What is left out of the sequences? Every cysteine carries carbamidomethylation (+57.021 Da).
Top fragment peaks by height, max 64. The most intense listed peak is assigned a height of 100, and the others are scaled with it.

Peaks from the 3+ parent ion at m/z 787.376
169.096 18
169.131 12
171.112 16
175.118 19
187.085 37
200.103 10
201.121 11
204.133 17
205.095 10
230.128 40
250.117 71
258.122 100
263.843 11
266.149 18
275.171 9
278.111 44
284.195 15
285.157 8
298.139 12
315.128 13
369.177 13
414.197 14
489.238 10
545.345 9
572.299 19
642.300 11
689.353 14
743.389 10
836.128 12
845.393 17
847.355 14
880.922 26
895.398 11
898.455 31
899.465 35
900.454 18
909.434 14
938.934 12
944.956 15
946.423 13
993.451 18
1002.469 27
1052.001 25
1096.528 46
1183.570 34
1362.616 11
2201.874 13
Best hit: not identified
Measured neutral mass: 2359.106 Da

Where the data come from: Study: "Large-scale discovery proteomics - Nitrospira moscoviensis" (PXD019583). The sample was prepared from Nitrospira moscoviensis. Enzymatic digestion was performed using trypsin. Tandem mass spectra were obtained on Q Exactive.